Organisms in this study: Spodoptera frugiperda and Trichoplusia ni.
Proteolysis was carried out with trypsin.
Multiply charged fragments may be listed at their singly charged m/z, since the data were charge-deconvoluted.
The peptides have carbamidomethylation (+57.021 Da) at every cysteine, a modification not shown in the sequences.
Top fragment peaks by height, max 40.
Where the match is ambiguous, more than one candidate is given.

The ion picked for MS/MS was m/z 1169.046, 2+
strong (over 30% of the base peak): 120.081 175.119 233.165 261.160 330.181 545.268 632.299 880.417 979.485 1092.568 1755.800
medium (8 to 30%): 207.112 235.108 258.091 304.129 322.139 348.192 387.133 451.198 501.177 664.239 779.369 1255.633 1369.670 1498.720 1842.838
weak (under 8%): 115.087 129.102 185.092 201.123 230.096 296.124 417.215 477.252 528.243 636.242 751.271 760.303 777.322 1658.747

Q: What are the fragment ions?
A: y1 +R at 175.12; y5 at 545.27; y6 +S at 632.30; y7 +F at 779.37; y8 +T at 880.42; y9 +V at 979.49; y10 +I at 1092.57; y11 +Y at 1255.63; y12 +N at 1369.67; y13 +E at 1498.72; y14 +C at 1658.75; y15 +P at 1755.80; y16 +S at 1842.84; b2 +FI at 261.16; b3 +S at 348.19; y5-NH3 at 528.24; b3-H2O at 330.18; b4-H2O at 477.25; a2 at 233.17; internal SP at 185.09; internal IS at 201.12; internal SF-CO at 207.11; internal PC-CO at 230.10; internal SF at 235.11; internal PC at 258.09; internal SFS-H2O at 304.13; internal SFS at 322.14; internal PCE at 387.13; internal PCEN at 501.18; internal PCENY at 664.24; internal PCENYI at 777.32; imm. F at 120.08

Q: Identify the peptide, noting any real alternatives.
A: {"FISFSPCENYIVTFSPTGDR": "99%"}